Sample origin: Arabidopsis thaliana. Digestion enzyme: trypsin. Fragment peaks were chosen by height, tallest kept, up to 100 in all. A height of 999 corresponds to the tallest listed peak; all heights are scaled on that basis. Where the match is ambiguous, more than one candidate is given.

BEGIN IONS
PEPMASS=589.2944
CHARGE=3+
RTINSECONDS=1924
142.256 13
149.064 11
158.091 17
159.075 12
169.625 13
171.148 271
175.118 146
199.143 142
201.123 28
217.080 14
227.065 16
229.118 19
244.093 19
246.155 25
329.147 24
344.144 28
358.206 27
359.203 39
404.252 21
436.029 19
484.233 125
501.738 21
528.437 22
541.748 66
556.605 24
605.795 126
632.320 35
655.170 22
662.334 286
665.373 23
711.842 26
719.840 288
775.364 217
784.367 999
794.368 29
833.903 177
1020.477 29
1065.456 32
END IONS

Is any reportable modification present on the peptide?
Negative.

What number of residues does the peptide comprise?
The peptide has 14 residues.

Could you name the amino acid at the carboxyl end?
R, arginine.

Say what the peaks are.
- y1, 175.118
- y7++, 484.233
- y8++, 541.748
- y9++, 605.795
- y10++, 662.334
- y11++, 719.840
- y12++, 784.367
- y13++, 833.903
- b2, 199.143
- y1-NH3, 158.091
- y8-NH3, 1065.456
- y12-H2O++, 775.364
- a2, 171.148
- int. VE-CO, 201.123
- int. ES, 217.080
- int. VE, 229.118
- int. VED, 344.144

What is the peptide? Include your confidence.
VVEDLKDESEQYRR (99%)

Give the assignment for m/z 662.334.
m/z 662.334 is y10++: the last 10 residues (LKDESEQYRR), charge 2+.

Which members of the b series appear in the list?
b2.